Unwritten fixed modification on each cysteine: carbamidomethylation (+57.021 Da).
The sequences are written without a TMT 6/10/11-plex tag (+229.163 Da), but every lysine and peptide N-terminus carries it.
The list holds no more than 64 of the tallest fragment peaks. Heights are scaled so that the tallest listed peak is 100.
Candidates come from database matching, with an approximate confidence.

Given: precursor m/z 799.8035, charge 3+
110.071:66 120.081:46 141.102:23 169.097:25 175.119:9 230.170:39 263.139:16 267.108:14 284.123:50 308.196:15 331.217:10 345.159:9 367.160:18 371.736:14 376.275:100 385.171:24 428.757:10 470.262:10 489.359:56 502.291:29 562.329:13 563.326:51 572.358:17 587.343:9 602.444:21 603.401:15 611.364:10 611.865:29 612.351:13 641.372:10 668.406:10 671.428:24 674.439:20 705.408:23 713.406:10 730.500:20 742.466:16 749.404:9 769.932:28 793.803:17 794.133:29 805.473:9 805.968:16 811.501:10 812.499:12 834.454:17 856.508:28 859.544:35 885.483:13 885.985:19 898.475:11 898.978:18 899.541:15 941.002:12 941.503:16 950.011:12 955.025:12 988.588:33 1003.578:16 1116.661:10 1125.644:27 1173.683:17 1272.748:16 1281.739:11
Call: TVAAVANFLGVHEEQILK
Estimated probability: 0.99
Formula: C104[13C]8H183N25[15N]2O30
Error: +2.2 ppm
Matched intensity: 62%
Backbone bonds with an ion: 15 of 17
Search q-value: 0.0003
Source protein: Proline--tRNA ligase (proS, A0A6P1ZGF5)
Residues: 263-280
Protein's organism: Oceanidesulfovibrio marinus
Order not shown by the fragments: V2-A4
Ion assignments: 110.071 is H immonium | 120.081 is F immonium | 230.170 is whole tag | 267.108 is int(HE) | 331.217 is b_1 | 376.275 is y_1 | 489.359 is y_2 | 563.326 is y_7^2 | 572.358 is b_4 | 602.444 is y_3 | 641.372 is y_9^2 | 671.428 is b_5 | 705.408 is b_12^2 | 730.500 is y_4 | 742.466 is b_6 | 769.932 is b_13^2 | 793.803 is prec-H2O^3 | 794.133 is prec-H2O^3 iso1 | 834.454 is b_14^2 | 856.508 is b_7 | 859.544 is y_5 | 898.475 is b_15^2 | 898.978 is b_15^2 iso1 | 955.025 is b_16^2 | 988.588 is y_6 | 1003.578 is b_8 | 1116.661 is b_9 | 1125.644 is y_7 | 1173.683 is b_10 | 1272.748 is b_11 | 1281.739 is y_9

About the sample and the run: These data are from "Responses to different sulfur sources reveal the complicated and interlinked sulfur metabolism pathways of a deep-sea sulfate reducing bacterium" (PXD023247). In terms of species, the sample is from Oceanidesulfovibrio marinus. The digest was prepared with trypsin. Acquisition details: instrument Q Exactive Plus, fragmentation HCD.